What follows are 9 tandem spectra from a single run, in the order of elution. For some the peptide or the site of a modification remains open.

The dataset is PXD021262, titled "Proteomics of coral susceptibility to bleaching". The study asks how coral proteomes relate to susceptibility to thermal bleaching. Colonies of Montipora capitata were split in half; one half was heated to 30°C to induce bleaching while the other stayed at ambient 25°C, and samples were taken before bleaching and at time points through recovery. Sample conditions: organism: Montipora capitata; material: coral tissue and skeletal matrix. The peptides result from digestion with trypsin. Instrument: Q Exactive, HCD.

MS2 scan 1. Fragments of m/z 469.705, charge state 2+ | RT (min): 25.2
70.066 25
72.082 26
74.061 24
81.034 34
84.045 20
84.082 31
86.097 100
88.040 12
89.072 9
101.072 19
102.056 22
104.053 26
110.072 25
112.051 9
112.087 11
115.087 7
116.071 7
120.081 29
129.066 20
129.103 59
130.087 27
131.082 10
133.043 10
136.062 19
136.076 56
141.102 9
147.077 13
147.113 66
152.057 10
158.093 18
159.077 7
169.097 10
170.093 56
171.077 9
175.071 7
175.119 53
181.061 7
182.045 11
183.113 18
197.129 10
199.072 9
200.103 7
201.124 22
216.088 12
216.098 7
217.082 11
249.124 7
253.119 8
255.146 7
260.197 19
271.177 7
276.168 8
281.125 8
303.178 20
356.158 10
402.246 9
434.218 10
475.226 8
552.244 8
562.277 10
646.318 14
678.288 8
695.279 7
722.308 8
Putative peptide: SSDSQAMGR
ID confidence: uncertain, 60%
Could also be: nothing close
Peak labels:
y1	175.119
immonium M	104.053
immonium Q-NH3	84.045
immonium Q	101.072
y1-NH3	158.093
a2	147.077
immonium D	88.040
immonium R-NH3	112.087
y5	562.277
y4	434.218
b2	175.071

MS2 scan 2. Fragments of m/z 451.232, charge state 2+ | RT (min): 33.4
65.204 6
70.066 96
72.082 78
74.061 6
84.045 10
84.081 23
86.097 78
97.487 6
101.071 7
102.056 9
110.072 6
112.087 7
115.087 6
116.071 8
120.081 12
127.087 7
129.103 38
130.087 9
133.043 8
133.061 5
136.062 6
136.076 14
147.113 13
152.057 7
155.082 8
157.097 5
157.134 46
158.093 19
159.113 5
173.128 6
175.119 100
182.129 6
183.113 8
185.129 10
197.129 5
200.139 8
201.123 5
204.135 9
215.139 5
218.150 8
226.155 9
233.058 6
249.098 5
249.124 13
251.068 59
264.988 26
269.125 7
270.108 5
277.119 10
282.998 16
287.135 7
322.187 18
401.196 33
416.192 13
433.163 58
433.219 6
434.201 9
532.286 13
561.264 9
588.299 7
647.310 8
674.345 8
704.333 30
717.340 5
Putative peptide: VPGDNSVGR as its M+1 isotope
ID confidence: secure, 99%
Could also be: nothing close
Chemical formula: C36H61N13O14; Calculated mass: 899.4461 Da; Explained intensity: 36%
Peak labels:
y1	175.119
immonium P	70.066
immonium V	72.082
y8^2+	401.196
y7	704.333
y1-NH3	158.093
y5	532.286
a3	226.155
y6	647.310
immonium R-NH3	112.087
int. PGD	270.108
b2	197.129

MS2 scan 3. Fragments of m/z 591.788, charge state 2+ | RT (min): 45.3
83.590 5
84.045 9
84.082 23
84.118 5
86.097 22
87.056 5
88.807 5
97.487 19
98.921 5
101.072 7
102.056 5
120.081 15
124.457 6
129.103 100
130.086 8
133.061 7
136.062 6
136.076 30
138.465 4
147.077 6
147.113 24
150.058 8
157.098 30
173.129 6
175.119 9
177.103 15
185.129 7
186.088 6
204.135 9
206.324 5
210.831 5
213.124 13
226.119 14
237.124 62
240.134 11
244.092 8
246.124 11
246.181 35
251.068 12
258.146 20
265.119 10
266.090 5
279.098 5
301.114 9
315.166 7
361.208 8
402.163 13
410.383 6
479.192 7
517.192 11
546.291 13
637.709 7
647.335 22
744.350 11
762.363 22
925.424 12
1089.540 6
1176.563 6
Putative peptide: GVTYDTGGADVK
ID confidence: secure, 99%
Could also be: nothing close
Chemical formula: C50H79N13O20; Calculated mass: 1181.5564 Da; Explained intensity: 61%
Peak labels:
a2	129.103
int. TY-CO	237.124
y2	246.181
b2	157.098
immonium Y	136.076
y1	147.113
immonium K-NH3	84.082
y8	762.363
y7	647.335
b3	258.146
y6	546.291
y9	925.424
b3-H2O	240.134
y8-H2O	744.350
int. TY	265.119
int. GGAD	301.114
y3	361.208
y1-NH3	130.086
int. GAD	244.092
y7-H2O^2+	315.166
int. GGA	186.088
int. YD	279.098

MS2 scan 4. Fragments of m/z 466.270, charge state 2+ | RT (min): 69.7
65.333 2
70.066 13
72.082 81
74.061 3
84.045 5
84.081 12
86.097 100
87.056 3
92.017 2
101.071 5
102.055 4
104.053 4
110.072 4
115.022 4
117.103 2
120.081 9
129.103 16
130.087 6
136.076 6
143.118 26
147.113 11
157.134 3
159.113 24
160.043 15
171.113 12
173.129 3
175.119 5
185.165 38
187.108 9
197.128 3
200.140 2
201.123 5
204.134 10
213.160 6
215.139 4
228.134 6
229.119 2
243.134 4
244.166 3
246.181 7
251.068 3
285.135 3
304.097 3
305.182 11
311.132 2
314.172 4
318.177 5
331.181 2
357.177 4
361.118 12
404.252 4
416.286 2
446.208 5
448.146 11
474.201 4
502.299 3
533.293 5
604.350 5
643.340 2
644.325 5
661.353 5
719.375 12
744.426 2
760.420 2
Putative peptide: GLVQEVTGK as its M+1 isotope
ID confidence: secure, 99%
Could also be: nothing close
Chemical formula: C40H71N11O14; Calculated mass: 929.5182 Da; Explained intensity: 67%
Peak labels:
immonium L/I	86.097
immonium V	72.082
int. LV-CO	185.165
a2	143.118
y1-H2O	129.103
b2	171.113
immonium K-NH3	84.081
y3	305.182
y1	147.113
y2	204.134
y2-NH3	187.108
int. LV	213.160
int. VQ	228.134
y1-NH3	130.087
int. VT	201.123
immonium Q	101.071
y5	533.293
immonium E-H2O	84.045
y6-NH3	644.325
y6	661.353
int. VQE	357.177
immonium E	102.055
y4	404.252
immonium T	74.061
int. VT-CO	173.129
y6-H2O	643.340
y6^2+	331.181
int. EV	229.119
y7	760.420
int. VQ-CO	200.140

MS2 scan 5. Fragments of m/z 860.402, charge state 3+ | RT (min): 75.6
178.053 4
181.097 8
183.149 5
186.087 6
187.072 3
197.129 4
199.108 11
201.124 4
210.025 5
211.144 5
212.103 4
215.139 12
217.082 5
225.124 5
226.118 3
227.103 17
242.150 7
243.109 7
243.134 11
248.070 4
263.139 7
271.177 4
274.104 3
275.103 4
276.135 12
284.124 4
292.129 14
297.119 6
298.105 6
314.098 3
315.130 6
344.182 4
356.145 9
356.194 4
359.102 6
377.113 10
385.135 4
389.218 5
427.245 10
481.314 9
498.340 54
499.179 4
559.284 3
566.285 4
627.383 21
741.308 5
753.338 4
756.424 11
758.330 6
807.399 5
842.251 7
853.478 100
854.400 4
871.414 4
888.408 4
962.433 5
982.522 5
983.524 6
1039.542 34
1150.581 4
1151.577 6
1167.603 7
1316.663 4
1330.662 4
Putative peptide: LESDSNNLC[+57.0215]SEYQGEPEEPIIR
ID confidence: probable, 90%
Could also be: nothing close
Chemical formula: C107H167N29O43S; Calculated mass: 2578.1493 Da; Explained intensity: 72%
Peak labels:
y7	853.478
y4	498.340
y9	1039.542
y5	627.383
int. EP	227.103
int. YQ	292.129
a2	215.139
y6	756.424
b2	243.134
int. EP-CO	199.108
y7^2+	427.245
int. C[+57.0215]SE	377.113
int. EPE	356.145
y4-NH3	481.314
y10	1167.603
int. QG	186.087
int. QGE-H2O	297.119
int. C[+57.0215]SE-H2O	359.102
int. QGE	315.130
y10-NH3 iso1	1151.577
int. ES	217.082
b2-H2O	225.124
y8	982.522
int. PI	211.144
int. PI-CO	183.149
y10-NH3	1150.581
y2-NH3	271.177
y11	1330.662
int. C[+57.0215]S	248.070
int. GEP	284.124
int. PEEPI	566.285
int. GE	187.072

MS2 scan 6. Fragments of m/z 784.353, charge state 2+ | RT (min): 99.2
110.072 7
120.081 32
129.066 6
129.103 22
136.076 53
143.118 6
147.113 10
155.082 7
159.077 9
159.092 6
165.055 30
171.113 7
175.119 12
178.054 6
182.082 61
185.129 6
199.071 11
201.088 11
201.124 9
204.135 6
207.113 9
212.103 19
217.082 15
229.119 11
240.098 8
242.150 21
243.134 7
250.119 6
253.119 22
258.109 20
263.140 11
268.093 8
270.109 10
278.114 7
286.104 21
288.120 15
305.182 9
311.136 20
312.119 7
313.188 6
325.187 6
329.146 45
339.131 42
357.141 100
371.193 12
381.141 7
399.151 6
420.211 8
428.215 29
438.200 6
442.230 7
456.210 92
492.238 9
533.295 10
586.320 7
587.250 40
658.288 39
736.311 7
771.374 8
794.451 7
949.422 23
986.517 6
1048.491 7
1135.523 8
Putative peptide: YDGPSVNVEDMWR
ID confidence: favoured, 80%
Could also be: nothing close
Peak labels:
immonium Y	136.076
y7	949.422
y1	175.119
y3	492.238
y9	1135.523
y8	1048.491
y5	736.311
immonium W	159.092

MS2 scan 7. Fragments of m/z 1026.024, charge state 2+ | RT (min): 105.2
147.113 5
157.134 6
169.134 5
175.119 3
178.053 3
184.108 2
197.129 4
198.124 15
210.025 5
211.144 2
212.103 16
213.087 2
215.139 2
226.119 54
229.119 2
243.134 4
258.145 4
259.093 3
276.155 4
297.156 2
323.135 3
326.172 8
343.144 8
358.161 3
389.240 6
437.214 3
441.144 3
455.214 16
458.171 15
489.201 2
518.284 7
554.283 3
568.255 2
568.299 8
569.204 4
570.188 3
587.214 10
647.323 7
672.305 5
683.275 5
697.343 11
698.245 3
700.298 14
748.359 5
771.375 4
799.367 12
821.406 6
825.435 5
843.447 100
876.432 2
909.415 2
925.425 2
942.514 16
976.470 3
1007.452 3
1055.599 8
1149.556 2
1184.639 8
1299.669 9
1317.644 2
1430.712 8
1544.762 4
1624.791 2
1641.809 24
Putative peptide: ALPQPNMDELVPVEELEK
ID confidence: secure, 99%
Could also be: nothing close
Chemical formula: C90H147N21O31S; Calculated mass: 2050.0293 Da; Explained intensity: 85%; Specificity: one end was not made by the enzyme
Peak labels:
y7	843.447
int. PQ	226.119
y14	1641.809
int. PN	212.103
y8	942.514
int. PVEE	455.214
int. PQ-CO	198.124
int. PNMD	458.171
int. PNMDEL	700.298
int. PVEELE	697.343
int. PNMDE	587.214
y11	1299.669
y9	1055.599
y12	1430.712
int. PNM	343.144
y10	1184.639
int. PVE	326.172
int. PVEEL	568.299
y5	647.323
y4	518.284
y14^2+	821.406
y3	389.240
a2	157.134
y1	147.113
y7-H2O	825.435
int. VP-CO	169.134
y2-H2O	258.145
int. EL	243.134
int. VP	197.129
y13	1544.762
y2	276.155
int. DEL	358.161
int. PQPN	437.214
int. EE	259.093
int. PQPNM	568.255
int. EL-CO	215.139
y15-H2O^2+	876.432
int. LP	211.144
int. MDEL	489.201
int. VE	229.119
y14-NH3	1624.791
int. PN-CO	184.108

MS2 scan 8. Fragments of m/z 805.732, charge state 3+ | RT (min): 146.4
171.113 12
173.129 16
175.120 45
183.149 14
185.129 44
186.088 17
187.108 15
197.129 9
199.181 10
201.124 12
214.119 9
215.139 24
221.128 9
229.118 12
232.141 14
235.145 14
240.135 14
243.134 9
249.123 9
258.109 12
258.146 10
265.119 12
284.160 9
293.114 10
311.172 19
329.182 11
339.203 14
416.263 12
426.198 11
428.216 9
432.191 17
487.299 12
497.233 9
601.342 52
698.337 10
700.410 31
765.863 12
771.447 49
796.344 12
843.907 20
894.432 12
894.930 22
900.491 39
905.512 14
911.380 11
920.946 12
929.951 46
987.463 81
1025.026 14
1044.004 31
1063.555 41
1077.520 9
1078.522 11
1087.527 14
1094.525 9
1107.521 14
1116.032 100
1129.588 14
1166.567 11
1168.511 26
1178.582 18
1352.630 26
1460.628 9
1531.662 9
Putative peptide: unidentified

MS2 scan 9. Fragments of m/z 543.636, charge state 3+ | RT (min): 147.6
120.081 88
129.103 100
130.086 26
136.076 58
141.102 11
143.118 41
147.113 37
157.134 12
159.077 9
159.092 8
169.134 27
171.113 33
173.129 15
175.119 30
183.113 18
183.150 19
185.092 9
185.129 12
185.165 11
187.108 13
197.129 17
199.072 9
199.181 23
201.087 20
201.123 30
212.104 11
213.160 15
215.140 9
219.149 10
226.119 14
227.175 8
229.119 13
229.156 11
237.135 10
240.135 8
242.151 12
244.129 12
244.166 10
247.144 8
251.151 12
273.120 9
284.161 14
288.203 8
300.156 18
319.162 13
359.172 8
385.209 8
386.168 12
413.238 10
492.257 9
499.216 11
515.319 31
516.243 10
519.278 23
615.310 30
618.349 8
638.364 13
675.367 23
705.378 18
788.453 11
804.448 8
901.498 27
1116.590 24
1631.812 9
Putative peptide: VAEVIAEQLGVDKEK as its M+1 isotope
ID confidence: secure, 99%
Could also be: nothing close
Chemical formula: C71H122N18O25; Calculated mass: 1626.8829 Da; Explained intensity: 30%
Peak labels:
y1-H2O	129.103
a2	143.118
y1	147.113
b2	171.113
y1-NH3	130.086
y10	1116.590
y6	675.367
y4	519.278
b3	300.156
y7	788.453
int. AEVI	413.238
y5	618.349
int. LGVD	385.209